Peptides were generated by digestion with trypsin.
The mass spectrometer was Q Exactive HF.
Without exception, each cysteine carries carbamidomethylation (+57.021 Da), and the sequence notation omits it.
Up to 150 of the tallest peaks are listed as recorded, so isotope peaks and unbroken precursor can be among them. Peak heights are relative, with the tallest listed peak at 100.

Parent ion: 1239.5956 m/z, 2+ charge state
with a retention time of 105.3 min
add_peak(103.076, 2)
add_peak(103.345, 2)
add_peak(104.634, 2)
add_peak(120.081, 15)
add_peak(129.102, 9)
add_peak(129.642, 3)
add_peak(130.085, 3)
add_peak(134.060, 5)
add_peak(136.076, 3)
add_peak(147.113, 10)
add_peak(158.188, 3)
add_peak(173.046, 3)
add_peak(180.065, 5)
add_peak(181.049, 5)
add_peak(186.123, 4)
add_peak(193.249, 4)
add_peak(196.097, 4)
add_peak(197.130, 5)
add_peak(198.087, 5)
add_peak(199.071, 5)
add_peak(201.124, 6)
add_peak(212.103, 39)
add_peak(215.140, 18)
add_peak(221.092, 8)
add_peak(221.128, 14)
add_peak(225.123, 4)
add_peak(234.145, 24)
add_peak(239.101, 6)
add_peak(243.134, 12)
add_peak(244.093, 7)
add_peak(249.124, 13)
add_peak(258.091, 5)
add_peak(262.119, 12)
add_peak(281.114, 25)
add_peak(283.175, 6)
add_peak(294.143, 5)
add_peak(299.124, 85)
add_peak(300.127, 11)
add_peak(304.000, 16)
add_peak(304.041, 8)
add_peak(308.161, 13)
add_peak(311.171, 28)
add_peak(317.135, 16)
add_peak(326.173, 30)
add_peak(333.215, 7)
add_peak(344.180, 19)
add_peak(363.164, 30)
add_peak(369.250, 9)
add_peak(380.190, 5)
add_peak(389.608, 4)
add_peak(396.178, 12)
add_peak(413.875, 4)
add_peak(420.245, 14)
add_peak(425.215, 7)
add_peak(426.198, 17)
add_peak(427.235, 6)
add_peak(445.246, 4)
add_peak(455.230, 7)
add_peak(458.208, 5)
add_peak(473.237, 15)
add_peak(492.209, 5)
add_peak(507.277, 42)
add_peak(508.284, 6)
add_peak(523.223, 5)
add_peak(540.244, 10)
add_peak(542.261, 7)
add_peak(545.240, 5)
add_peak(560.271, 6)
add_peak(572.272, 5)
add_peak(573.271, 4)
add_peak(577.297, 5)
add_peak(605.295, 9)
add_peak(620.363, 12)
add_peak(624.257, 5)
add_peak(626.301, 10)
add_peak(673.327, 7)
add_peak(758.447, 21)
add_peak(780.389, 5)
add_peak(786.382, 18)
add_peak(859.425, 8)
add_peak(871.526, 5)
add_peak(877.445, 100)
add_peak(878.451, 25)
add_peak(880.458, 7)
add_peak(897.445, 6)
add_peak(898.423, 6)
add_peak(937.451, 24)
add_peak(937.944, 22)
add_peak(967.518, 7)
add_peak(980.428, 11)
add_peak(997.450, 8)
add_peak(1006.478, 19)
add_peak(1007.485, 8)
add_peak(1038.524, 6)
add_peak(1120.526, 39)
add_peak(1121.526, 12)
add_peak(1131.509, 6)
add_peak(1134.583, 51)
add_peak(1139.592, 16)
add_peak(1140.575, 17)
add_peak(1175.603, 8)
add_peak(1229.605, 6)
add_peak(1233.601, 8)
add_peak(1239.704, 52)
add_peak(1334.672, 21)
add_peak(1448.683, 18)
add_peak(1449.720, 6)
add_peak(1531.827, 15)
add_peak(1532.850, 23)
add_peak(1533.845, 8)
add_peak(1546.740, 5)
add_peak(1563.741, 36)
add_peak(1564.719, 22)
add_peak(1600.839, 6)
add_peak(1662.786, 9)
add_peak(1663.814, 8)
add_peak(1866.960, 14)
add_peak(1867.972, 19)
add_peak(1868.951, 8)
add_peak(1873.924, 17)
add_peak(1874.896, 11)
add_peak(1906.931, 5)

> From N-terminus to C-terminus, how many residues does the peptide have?
Its length is 22 residues.

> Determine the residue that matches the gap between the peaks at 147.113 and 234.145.
Peak-to-peak difference 87.032; matches serine (S), residue mass 87.032.

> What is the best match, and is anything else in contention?
EITFNPNVN(+0.98)NTLNEPCISSVSK
P(correct): 85%
Not ruled out: EITFNPNVNN(+0.98)TLNEPCISSVSK (prob. 15%)
Too few site-determining ions to place the modification firmly.

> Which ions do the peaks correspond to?
147.11,y1 +K
234.15,y2 +S
333.22,y3 +V
420.25,y4 +S
507.28,y5 +S
620.36,y6 +I
780.39,y7 +C
877.45,y8 +P
1006.48,y9 +E
1120.53,y10 +N
1233.60,y11 +L
1334.67,y12 +T
1448.68,y13 +N
1563.74,y14 +N(+0.98)
1662.79,y15 +V
1873.92,y17 +PN
937.45,y17 2+
243.13,b2 +EI
344.18,b3 +T
605.30,b5 +FN
129.10,y1-H2O
130.09,y1-NH3
859.43,y8-H2O
225.12,b2-H2O
326.17,b3-H2O
473.24,b4-H2O
897.45,b8-H2O
898.42,b8-NH3
215.14,a2
577.30,a5
311.17,int(PNV)
363.16,int(TFN)
425.22,int(NPNV)
426.20,int(PNVN(+0.98))
458.21,int(PCIS)
540.24,int(PNVN(+0.98)N)
545.24,int(PCISS)
120.08,Imm-F
508.28,y5 isotope
878.45,y8 isotope
937.94,y17 2+ isotope
1007.49,y9 isotope
1121.53,y10 isotope

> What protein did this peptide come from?
Gp5/Type VI secretion system Vgr protein OB-fold domain-containing protein (HCBAA847_1455, A0AAI8QHD2), residues 290 to 311 (not unique: other genes encoding it, 9).